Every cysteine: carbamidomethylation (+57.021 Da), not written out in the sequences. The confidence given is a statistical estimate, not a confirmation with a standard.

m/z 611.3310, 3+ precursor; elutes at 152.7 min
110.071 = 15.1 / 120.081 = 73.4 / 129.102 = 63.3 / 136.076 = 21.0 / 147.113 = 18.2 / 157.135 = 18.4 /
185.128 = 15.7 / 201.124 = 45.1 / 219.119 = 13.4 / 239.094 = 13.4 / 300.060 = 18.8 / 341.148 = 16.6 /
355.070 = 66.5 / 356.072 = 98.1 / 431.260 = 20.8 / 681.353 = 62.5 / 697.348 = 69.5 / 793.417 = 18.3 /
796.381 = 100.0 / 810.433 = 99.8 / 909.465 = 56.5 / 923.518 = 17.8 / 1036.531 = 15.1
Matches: {"DLKPENLLLDSYGNLK": "90%"}
Modified residues: none; Chemical formula: C82H134N20O27; Monoisotopic mass: 1830.9727 Da; Backbone bonds with an ion: 7 of 15; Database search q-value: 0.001; Neutral mass: 1830.971 Da
Peak identities: 129.102 -> y1-H2O; 136.076 -> imm Y; 147.113 -> y1; 201.124 -> a2; 431.260 -> y4; 681.353 -> y6; 697.348 -> b6; 796.381 -> y7; 810.433 -> b7; 909.465 -> y8; 923.518 -> b8

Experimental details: The enzyme used for digestion was trypsin. Recorded on Q Exactive.